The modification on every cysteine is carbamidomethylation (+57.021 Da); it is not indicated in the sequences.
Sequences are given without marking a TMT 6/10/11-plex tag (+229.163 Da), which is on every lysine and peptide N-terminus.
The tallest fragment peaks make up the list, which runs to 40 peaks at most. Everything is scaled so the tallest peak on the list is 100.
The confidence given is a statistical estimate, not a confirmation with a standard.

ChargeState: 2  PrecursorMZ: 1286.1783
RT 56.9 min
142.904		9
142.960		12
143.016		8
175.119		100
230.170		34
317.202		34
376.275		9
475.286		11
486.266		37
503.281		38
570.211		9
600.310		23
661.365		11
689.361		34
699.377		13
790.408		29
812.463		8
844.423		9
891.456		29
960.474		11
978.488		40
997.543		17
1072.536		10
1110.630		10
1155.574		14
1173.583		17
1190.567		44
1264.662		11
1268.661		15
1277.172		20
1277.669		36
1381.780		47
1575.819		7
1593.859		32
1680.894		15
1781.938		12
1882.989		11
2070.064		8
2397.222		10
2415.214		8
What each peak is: 175.119 is y1 +R, 486.266 is y4 +PVD, 600.310 is y5 +N, 699.377 is y6 +V, 812.463 is y7 +I, 997.543 is y9 +GQ, 1110.630 is y10 +L, 1381.780 is y13 +GTI, 1593.859 is y15 +PD, 1680.894 is y16 +S, 1781.938 is y17 +T, 1882.989 is y18 +T, 317.202 is b1 +S, 503.281 is b2 +W, 689.361 is b3 +W, 790.408 is b4 +T, 891.456 is b5 +T, 978.488 is b6 +S, 1190.567 is b8 +PD, 2397.222 is b20, 960.474 is b6-H2O, 475.286 is a2, 661.365 is a3, 1277.172 is precursor-H2O^2+, 1277.669 is precursor-NH3^2+, 230.170 is tag ion
Top hit: SWWTTSPDGTILGQIVNPVDR (prob. 99%)
Modifications: only the fixed ones
Mass error: +3.4 ppm
Bond coverage: 14 of 20
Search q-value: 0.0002
Protein: Histidinol dehydrogenase (hisD, A0ABX6NEK1)
Location: 110-130
Organism: Oceanidesulfovibrio marinus

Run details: Source species: Oceanidesulfovibrio marinus. Sample conditions: run type: fraction series; strain: CS1; material: cells. For digestion, trypsin was used. Fragmentation: HCD; instrument: Q Exactive Plus.